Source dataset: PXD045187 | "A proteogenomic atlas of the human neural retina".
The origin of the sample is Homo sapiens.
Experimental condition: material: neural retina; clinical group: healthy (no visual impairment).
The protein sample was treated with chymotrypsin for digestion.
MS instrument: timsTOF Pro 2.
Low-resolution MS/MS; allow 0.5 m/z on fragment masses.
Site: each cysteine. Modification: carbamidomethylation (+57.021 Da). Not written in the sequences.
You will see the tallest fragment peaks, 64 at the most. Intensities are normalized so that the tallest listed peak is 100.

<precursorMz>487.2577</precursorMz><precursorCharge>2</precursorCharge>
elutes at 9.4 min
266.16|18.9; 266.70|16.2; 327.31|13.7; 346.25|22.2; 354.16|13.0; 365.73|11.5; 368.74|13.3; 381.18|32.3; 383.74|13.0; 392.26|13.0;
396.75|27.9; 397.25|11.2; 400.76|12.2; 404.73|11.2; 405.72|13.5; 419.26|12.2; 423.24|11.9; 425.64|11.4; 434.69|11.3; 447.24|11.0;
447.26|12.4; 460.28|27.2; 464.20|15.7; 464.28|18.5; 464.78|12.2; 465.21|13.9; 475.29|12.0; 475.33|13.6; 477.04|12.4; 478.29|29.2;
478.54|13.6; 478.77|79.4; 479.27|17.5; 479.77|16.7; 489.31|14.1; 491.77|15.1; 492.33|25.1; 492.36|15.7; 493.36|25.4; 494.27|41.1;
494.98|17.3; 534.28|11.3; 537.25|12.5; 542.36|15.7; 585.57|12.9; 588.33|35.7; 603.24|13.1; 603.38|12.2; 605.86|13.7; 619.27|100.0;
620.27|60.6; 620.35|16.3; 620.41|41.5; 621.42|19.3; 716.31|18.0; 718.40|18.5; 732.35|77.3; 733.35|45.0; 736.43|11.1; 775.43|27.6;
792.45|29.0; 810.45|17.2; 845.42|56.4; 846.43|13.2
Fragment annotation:
  354.16 y3+
  619.27 y5+
  732.35 y6+
  845.42 y7+
  423.24 y7++
  492.33 b4+
  792.45 b7+
  464.20 y4-H2O+
  475.33 b4-NH3+
  603.38 b5-NH3+
  718.40 b6-NH3+
  775.43 b7-NH3+
  327.31 a3+
  478.29 precursor-H2O++
  733.35 y6+ M+1
  846.43 y7+ M+1
Possible identities:
#1 KIIHQDGY, 0.99
PTMs: none; Precursor mass error: -2.1 ppm; Matched intensity: 35%; Termini: one end was not made by the enzyme; Order taken from the database: D6-G7